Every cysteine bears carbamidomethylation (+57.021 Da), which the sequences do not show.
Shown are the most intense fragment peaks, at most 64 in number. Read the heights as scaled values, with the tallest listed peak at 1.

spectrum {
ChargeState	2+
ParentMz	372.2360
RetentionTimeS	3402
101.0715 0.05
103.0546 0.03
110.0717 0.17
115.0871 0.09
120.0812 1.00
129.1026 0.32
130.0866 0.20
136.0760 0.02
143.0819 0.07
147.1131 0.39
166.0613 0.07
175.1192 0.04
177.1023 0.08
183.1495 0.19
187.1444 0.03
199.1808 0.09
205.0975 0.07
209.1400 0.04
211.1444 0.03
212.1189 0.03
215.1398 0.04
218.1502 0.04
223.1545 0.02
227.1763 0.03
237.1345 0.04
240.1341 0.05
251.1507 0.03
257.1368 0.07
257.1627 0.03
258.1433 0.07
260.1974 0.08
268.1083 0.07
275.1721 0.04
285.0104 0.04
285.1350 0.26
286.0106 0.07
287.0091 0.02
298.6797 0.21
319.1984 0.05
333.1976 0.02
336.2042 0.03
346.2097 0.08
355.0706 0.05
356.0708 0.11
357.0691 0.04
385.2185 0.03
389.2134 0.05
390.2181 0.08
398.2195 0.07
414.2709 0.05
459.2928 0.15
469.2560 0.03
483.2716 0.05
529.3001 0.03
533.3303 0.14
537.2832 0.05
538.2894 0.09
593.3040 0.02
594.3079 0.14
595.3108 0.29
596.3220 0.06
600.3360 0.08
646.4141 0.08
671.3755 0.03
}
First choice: PITLTAK
Confidence: more likely than not, 70%
Other candidates: PLLTTAK - less likely, 25%
More than one sequence is compatible with the scan.
Observed mass: 742.457 Da
Ions assigned (first sequence):
  147.1131 y1
  129.1026 y1-H2O
  130.0866 y1-NH3
  183.1495 a2
  533.3303 y5
  646.4141 y6
  319.1984 y3
  414.2709 y4-H2O
  218.1502 y2
  211.1444 b2

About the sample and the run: Experimental condition: organism: Gallus gallus; fraction: high-pH fraction 7. Peptides were produced with trypsin as the protease. Which instrument and fragmentation? Q Exactive and HCD.